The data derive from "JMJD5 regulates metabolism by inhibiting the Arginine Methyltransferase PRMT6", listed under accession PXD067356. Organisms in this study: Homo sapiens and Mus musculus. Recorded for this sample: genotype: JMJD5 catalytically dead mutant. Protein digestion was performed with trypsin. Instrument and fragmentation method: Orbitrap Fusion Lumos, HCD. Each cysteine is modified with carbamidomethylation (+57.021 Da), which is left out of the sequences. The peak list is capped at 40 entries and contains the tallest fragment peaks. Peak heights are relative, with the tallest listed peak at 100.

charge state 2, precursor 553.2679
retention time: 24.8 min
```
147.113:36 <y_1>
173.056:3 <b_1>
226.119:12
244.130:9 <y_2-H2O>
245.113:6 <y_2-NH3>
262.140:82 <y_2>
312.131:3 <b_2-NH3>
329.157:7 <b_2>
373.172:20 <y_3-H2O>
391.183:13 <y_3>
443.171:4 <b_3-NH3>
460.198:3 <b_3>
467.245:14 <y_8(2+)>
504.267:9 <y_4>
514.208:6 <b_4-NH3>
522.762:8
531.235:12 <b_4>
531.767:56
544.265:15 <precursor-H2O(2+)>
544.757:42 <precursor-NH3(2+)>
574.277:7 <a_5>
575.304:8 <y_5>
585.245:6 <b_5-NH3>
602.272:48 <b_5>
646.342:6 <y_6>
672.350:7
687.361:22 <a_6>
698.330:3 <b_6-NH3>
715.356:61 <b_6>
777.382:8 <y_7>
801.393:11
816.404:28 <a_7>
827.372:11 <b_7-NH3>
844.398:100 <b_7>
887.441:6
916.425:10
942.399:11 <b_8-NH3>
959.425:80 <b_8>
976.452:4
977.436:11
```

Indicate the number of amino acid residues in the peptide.
Number of residues: 9.

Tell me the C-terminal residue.
Lysine, K.

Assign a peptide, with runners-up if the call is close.
(carb)-ERMAALEDK
ID confidence: 0.90

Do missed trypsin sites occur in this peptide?
Cleavage did not occur after R2; the total is 1.

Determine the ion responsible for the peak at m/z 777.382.
The m/z 777.382 peak is y_7, meaning the last 7 residues (MAALEDK), charge 1+.

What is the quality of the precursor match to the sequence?
The calculated m/z comes out at 553.2690, for an error of -1.9 ppm.

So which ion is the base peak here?
The annotation at m/z 844.398 is b_7, which stands for the first 7 residues (ERMAALE), charge 1+.